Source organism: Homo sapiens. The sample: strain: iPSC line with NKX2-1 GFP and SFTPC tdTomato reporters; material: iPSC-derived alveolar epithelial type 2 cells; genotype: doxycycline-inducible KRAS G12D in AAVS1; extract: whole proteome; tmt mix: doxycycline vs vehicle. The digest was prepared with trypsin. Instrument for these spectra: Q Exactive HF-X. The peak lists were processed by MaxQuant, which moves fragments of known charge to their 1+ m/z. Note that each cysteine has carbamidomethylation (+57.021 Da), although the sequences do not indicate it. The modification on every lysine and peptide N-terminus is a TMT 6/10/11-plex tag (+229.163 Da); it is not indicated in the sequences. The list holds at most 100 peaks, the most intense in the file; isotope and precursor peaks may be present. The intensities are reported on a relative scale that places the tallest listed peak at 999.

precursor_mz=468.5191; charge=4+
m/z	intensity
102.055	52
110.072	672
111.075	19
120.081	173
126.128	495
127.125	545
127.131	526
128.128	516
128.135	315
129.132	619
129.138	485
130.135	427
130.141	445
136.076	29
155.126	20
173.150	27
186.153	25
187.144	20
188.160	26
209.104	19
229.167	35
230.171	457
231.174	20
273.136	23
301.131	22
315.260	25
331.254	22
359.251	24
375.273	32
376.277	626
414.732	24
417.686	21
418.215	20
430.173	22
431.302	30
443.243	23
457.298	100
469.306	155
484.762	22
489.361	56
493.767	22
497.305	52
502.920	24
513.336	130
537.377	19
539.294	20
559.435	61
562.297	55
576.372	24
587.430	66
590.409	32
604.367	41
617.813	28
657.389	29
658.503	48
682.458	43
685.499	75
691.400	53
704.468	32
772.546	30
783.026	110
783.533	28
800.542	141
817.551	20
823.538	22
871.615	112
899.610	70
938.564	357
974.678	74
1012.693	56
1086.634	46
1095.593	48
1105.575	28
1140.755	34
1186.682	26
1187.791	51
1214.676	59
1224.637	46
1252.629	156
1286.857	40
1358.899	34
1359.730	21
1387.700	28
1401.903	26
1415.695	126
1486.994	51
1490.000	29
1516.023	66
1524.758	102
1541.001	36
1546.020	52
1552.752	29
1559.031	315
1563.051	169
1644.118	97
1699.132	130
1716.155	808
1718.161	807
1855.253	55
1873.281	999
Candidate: RQPVLDFESGHK (prob. 0.90)
PTMs: only the fixed ones | Explained intensity: 52% | Bonds covered: 5 of 11 | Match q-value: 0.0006 | Protein's organism: Homo sapiens | Stretches of unproven order: R1-L5, F7-E8, S9-G10
Ion assignments: 102.055 -> imm(E), 110.072 -> imm(H), 111.075 -> imm(H) iso1, 120.081 -> imm(F), 126.128 -> tag reporter, 127.125 -> tag reporter, 127.131 -> tag reporter, 128.128 -> tag reporter, 128.135 -> tag reporter, 129.132 -> tag reporter, 129.138 -> tag reporter, 130.135 -> tag reporter, 130.141 -> tag reporter, 230.171 -> intact tag, 231.174 -> intact tag iso1, 359.251 -> y(1)-NH3, 376.277 -> y(1), 497.305 -> b(2)-NH3, 513.336 -> y(2), 657.389 -> y(4), 823.538 -> b(5), 938.564 -> b(6), 1186.682 -> a(8), 1214.676 -> b(8)